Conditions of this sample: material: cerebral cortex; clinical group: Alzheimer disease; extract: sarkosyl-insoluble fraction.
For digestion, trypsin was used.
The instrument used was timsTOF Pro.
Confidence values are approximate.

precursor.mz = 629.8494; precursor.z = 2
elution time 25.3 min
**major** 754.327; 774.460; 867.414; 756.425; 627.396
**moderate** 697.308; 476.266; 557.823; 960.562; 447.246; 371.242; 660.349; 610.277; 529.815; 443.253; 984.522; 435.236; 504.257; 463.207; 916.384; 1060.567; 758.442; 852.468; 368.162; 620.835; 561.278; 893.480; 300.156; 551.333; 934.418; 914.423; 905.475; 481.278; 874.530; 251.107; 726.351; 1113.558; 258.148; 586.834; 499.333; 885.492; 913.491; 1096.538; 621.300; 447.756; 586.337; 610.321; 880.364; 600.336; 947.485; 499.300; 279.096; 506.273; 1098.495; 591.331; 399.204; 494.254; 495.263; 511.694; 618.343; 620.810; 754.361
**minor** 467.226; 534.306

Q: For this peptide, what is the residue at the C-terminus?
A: Arginine, written R.

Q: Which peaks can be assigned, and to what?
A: 371.242 -> y3 +PVR, 499.333 -> y4 +K, 627.396 -> y5 +Q, 774.460 -> y6 +F, 960.562 -> y8 +SV, 557.823 -> y10(2+) +GP, 586.337 -> y11(2+) +G, 368.162 -> b5-H2O, 467.226 -> b6-H2O, 620.835 -> parent-H2O(2+), 586.834 -> y11(2+) isotope

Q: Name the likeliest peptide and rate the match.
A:
* SGGPSVFQKPVR	0.99

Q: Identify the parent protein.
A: Serine/threonine-protein kinase BRSK1 (BRSK1, Q8TDC3), residues 651 to 662.

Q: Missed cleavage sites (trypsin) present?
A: No missed cleavages.

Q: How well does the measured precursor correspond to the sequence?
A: Error +1.0 ppm vs. calculated m/z 629.8488.